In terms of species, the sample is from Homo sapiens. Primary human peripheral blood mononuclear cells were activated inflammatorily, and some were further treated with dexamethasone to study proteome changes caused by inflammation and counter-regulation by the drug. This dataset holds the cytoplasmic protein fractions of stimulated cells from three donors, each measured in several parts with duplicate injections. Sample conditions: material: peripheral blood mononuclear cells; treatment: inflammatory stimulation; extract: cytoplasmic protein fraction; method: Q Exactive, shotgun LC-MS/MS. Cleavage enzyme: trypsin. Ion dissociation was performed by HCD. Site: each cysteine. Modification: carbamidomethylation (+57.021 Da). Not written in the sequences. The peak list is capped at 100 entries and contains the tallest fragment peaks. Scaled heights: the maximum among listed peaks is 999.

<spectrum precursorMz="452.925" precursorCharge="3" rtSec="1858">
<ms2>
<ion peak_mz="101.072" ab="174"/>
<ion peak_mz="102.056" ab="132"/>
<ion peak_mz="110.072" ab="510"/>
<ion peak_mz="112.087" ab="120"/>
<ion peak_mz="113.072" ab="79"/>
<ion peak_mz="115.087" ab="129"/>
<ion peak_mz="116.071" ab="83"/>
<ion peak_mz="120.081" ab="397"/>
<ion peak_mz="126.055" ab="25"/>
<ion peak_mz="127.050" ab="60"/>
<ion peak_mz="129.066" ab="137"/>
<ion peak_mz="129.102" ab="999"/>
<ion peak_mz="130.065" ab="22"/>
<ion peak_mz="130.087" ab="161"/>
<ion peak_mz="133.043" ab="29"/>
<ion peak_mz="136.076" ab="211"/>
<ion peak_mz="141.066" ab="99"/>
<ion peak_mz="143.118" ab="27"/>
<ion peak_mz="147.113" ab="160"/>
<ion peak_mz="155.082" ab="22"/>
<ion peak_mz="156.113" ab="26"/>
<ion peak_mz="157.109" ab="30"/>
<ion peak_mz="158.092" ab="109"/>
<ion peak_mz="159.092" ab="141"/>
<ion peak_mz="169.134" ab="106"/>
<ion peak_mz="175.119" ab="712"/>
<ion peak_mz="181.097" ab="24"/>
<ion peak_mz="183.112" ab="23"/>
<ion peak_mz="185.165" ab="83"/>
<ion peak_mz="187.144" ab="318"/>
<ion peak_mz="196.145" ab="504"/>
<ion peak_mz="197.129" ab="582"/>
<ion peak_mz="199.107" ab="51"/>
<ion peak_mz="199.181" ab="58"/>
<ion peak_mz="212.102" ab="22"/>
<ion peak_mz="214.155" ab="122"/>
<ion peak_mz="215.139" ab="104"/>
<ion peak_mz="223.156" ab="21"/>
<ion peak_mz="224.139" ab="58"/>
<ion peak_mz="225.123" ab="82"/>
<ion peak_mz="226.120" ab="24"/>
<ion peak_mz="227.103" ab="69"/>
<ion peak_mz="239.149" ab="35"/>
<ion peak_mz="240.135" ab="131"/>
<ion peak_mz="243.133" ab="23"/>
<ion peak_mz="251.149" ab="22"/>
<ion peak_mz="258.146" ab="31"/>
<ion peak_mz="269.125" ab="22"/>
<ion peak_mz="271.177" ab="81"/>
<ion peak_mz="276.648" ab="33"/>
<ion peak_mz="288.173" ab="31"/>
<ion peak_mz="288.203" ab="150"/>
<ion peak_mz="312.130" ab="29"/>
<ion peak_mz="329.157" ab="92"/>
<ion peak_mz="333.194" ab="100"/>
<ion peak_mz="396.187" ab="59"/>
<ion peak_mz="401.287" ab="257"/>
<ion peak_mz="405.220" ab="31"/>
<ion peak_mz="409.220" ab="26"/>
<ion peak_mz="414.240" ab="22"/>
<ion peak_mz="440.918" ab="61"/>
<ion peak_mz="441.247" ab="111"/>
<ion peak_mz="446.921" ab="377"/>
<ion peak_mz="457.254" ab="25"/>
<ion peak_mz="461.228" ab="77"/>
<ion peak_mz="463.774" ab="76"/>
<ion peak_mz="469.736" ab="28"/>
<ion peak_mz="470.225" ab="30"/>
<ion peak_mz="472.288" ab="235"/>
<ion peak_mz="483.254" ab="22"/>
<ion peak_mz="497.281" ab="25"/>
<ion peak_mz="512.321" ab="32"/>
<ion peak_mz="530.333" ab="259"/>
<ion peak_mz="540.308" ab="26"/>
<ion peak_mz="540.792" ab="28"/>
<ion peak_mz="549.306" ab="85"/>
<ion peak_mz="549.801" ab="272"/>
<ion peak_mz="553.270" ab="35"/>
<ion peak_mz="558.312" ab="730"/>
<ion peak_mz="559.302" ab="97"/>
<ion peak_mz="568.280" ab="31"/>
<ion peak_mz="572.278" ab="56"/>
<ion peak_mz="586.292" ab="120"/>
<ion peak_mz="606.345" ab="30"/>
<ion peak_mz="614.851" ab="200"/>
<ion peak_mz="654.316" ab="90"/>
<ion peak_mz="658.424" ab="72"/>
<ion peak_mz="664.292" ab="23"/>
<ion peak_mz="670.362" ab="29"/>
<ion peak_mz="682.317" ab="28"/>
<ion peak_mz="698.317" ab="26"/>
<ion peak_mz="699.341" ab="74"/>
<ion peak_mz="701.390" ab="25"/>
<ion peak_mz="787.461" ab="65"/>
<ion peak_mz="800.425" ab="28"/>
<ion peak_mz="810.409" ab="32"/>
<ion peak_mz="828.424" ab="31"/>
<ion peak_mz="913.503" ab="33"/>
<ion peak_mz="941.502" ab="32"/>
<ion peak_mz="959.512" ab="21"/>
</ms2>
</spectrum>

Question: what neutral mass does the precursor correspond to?
Applying (m/z − 1.00728) × 3 yields 1355.753 Da.

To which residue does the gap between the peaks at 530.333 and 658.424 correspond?
Delta = 128.091; match: lysine (K) (residue mass 128.095).

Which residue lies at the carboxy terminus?
Arginine, R.

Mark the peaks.
ion	m/z
y1 +R	175.119
y2 +I	288.203
y3 +L	401.287
y4 +E	530.333
y5 +K	658.424
y6 +E	787.461
y7²⁺ +R	472.288
y9²⁺ +GD	558.312
y10²⁺ +L	614.851
b6	699.341
y1-H2O	157.109
y1-NH3	158.092
y4-H2O	512.321
y7-NH3²⁺	463.774
y9-H2O²⁺	549.306
y9-NH3²⁺	549.801
y10-NH3²⁺	606.345
b2-H2O	224.139
b2-NH3	225.123
b4-H2O	396.187
b5-NH3	553.270
b5-H2O²⁺	276.648
b6-NH3	682.317
b7-NH3	810.409
b7-H2O²⁺	405.220
b8-H2O²⁺	469.736
b8-NH3²⁺	470.225
a1	101.072
a2	214.155
a3	271.177
precursor-H2O³⁺	446.921
int. GDR	329.157
imm(E)	102.056
imm(R-NH3)	112.087

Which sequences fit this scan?
QLGDREKELIR 99%

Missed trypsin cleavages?
2, on the C-terminal side of R5 and K7.

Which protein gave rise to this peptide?
Nuclear factor NF-kappa-B p105 subunit (NFKB1, P19838), residues 187 to 197.

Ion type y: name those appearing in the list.
y1, y2, y3, y4, y5, y6, y7, y9 and y10.